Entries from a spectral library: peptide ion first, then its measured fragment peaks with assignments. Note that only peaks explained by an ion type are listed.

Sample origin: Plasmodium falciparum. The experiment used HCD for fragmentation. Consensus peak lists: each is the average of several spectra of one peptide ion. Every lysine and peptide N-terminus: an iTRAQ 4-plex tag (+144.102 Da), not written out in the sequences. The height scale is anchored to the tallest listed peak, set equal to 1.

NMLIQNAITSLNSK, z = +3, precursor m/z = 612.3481
145.109 (0.32) = cleaved tag
158.093 (0.08) = int NA-CO
161.092 (0.04) = int TS-CO
171.077 (0.04) = int TS-H2O
173.129 (0.09) = int SL-CO
186.087 (0.05) = int NA
189.087 (0.05) = int TS
197.129 (0.03) = int IT-H2O
201.123 (0.04) = int SL
215.139 (0.05) = int IT
228.135 (0.04) = int LN
242.150 (0.05) = int IQ
243.109 (0.14) = int QN
259.152 (0.14) = b1
291.215 (0.55) = y1
314.146 (0.04) = int QNA
360.237 (0.06) = y2-H2O
362.199 (0.05) = a2
378.248 (0.44) = y2
390.193 (0.39) = b2
474.281 (0.04) = y3-H2O
475.281 (0.15) = a3
492.291 (0.47) = y3
503.278 (1.00) = b3
588.367 (0.06) = a4
605.376 (0.15) = y4
616.362 (0.54) = b4
692.408 (0.19) = y5
775.444 (0.03) = y6-H2O
776.432 (0.05) = y6-NH3
793.456 (0.32) = y6
858.464 (0.17) = b6
906.540 (0.06) = y7
929.501 (0.14) = b7
Confidence: near certain

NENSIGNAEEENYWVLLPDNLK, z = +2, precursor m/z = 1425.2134
136.076 (0.04) = Y immonium
145.108 (0.05) = cleaved tag
159.092 (0.03) = W immonium
259.153 (0.04) = b1
291.215 (0.38) = y1
327.132 (0.03) = int PDN
388.195 (0.05) = b2
404.300 (0.15) = y2
440.215 (0.03) = int LPDN
502.238 (0.12) = b3
518.343 (0.34) = y3
561.276 (0.04) = a4
571.261 (0.16) = b4-H2O
589.272 (0.25) = b4
684.344 (0.11) = b5-H2O
702.356 (0.13) = b5
712.412 (0.04) = y5-H2O
713.398 (0.03) = y5-NH3
730.424 (1.00) = y5
843.506 (0.21) = y6
873.420 (0.13) = b7
874.411 (0.06) = b7 13C
944.458 (0.09) = b8
956.590 (0.17) = y7
1055.660 (0.05) = y8
1073.498 (0.06) = b9
1331.587 (0.04) = b11
1445.627 (0.04) = b12
Confidence: near certain

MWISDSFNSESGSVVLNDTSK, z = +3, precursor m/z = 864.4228
145.061 (0.07) = int SG
145.109 (0.39) = cleaved tag
159.092 (0.07) = W immonium
171.077 (0.07) = int TS-H2O
184.072 (0.16) = int NS-H2O
185.165 (0.11) = int VL-CO
187.108 (0.08) = int SV
189.087 (0.08) = int TS
199.072 (0.16) = int SE-H2O
200.140 (0.08) = int LN-CO
202.083 (0.18) = int NS
213.161 (0.07) = int VL
214.083 (0.14) = int SGS-H2O
217.083 (0.16) = int SE
226.119 (0.14) = int GSV-H2O
228.135 (0.12) = int LN
230.078 (0.11) = int ND
232.093 (0.07) = int SGS
244.129 (0.07) = int GSV
248.155 (0.09) = a1
262.119 (0.12) = int FN
276.151 (0.29) = b1
291.216 (1.00) = y1
378.248 (0.63) = y2
462.231 (0.55) = b2
479.296 (0.90) = y3
547.321 (0.17) = a3
575.315 (0.70) = b3
594.324 (0.37) = y4
644.338 (0.13) = b4-H2O
662.349 (0.18) = b4
690.356 (0.08) = y12++
691.341 (0.13) = y5-NH3
708.367 (0.73) = y5
777.375 (0.51) = b5
804.429 (0.08) = y6-NH3
821.452 (0.65) = y6
846.396 (0.28) = b6-H2O
920.520 (0.53) = y7
993.464 (0.20) = b7-H2O
1011.475 (0.11) = b7
1019.589 (0.08) = y8
1125.517 (0.15) = b8
Confidence: near certain

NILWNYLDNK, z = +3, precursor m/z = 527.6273
136.076 (1.00) = Y immonium
145.109 (0.15) = cleaved tag
159.092 (0.27) = W immonium
259.153 (0.21) = b1
291.216 (0.46) = y1
301.131 (0.05) = int WN
344.243 (0.08) = a2
372.238 (0.46) = b2
388.233 (0.14) = y2-NH3
405.260 (0.69) = y2
457.328 (0.11) = a3
485.323 (0.65) = b3
502.277 (0.04) = y3-H2O
503.262 (0.07) = y3-NH3
520.287 (0.53) = y3
633.372 (0.22) = y4
643.409 (0.05) = a4
671.403 (0.12) = b4
757.451 (0.03) = a5
785.447 (0.33) = b5
796.437 (0.04) = y5
948.511 (0.05) = b6
Confidence: near certain

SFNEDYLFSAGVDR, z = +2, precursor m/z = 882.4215
136.075 (0.27) = Y immonium
145.107 (0.25) = cleaved tag
158.092 (0.11) = y1-NH3
175.119 (0.28) = y1
232.140 (0.11) = b1
290.145 (0.09) = y2
446.233 (0.24) = y4
465.255 (0.11) = a3
493.254 (0.56) = b3
517.270 (0.24) = y5
594.297 (0.17) = a4
604.305 (0.61) = y6
622.294 (0.55) = b4
737.323 (1.00) = b5
738.316 (0.16) = b5 13C
751.374 (0.61) = y7
864.458 (0.38) = y8
872.399 (0.18) = a6
873.407 (0.21) = p-H2O++
900.384 (0.39) = b6
1013.463 (0.20) = b7
1027.518 (0.48) = y9
Confidence: near certain

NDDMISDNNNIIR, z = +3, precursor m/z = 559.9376
104.053 (0.10) = M immonium
145.109 (0.06) = cleaved tag
175.120 (0.27) = y1
200.140 (0.04) = int NI-CO
201.124 (0.04) = int IS
203.067 (0.03) = int SD
228.135 (0.04) = int NI
229.094 (0.08) = int NN
230.078 (0.05) = int DN
259.153 (0.05) = b1
271.177 (0.04) = y2-NH3
288.204 (0.15) = y2
374.181 (0.10) = b2
401.289 (0.09) = y3
489.209 (1.00) = b3
515.332 (0.12) = y4
592.254 (0.08) = a4
620.250 (0.59) = b4
629.376 (0.10) = y5
726.394 (0.05) = y6-NH3
733.334 (0.10) = b5
743.419 (0.16) = y6
841.421 (0.05) = y7-NH3
858.446 (0.10) = y7
928.454 (0.12) = y8-NH3
945.479 (0.25) = y8
Confidence: near certain